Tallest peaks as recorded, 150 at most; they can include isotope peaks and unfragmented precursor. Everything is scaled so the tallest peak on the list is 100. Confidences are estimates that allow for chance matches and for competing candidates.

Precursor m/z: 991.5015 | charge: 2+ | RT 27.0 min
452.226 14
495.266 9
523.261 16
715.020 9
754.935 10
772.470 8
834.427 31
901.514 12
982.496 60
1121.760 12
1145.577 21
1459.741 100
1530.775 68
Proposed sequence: VNTHASNLEDEKEVLQR (0.90)
Modified residues: none
Monoisotopic mass: 1980.9865 Da
Explained intensity: 92%
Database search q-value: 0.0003
Observed mass: 1980.988 Da
Order taken from the database: V1-T3, S6-L8, E9-D10, K12-R17
Peak identities:
b4 452.226
a5 495.266
b5 523.261
y6 772.470
y14^2+ 834.427
y7 901.514
precursor-18^2+ 982.496
y9 1145.577
y12 1459.741
y13 1530.775

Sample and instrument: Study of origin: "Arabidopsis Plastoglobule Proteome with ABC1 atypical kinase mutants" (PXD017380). Organism of origin: Arabidopsis thaliana. Sample conditions: strain: Col-0; time: 2.5 weeks growth; medium: soil, 16 hour photoperiod. The enzyme used for digestion was trypsin. Mass spectrometer: Q Exactive.